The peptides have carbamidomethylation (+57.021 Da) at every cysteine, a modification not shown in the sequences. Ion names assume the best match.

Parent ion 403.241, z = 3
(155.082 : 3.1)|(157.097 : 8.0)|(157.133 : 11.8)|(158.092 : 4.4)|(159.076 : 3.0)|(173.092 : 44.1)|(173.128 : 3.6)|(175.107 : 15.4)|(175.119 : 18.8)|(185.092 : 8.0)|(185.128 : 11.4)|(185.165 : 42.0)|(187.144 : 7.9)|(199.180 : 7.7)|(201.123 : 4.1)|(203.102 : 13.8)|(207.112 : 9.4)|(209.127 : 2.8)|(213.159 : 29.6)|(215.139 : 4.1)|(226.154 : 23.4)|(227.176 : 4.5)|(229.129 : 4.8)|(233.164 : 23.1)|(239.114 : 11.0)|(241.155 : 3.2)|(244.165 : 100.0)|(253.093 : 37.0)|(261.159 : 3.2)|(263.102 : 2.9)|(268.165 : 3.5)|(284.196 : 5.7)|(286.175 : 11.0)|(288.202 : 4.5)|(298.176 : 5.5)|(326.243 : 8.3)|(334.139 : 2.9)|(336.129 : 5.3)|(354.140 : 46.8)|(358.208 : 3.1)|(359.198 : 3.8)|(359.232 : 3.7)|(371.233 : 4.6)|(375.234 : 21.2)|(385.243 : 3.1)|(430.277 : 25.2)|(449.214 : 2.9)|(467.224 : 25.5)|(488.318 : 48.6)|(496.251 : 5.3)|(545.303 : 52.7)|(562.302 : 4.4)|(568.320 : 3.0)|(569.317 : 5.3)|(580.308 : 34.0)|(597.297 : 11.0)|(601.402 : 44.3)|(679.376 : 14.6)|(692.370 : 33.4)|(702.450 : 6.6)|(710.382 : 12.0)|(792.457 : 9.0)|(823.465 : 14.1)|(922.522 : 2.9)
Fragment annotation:
244.165: y2 +PK
496.251: y4 +HD
597.297: y5 +T
710.382: y6 +L
823.465: y7 +L
173.092: b2 +TA
286.175: b3 +L
385.243: b4 +V
226.154: y2-H2O
692.370: y6-H2O
155.082: b2-H2O
268.165: b3-H2O
284.196: int. ALV
326.243: int. LVL
336.129: int. THD-H2O
354.140: int. THD
467.224: int. LTHD
First choice: TALVLLTHDPK
Confidence: near certain
Chemical formula: C55H94N14O16
Monoisotopic mass: 1206.6972 Da
Explained intensity: 37%
Source protein: XdhC/CoxI family protein (SPO2640, Q5LQ56)
Protein positions: 238-248
Neutral mass: 1206.701 Da
Order not fixed by the main ion series: T1-A2, H8-D9, P10-K11

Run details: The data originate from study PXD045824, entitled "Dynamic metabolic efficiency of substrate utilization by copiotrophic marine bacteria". Organisms in this study: Alteromonas macleodii and Ruegeria pomeroyi DSS-3. Sample details: strain: DSS-3; material: cells; medium: acetate. The protease here was trypsin. Spectrometer: Orbitrap Fusion.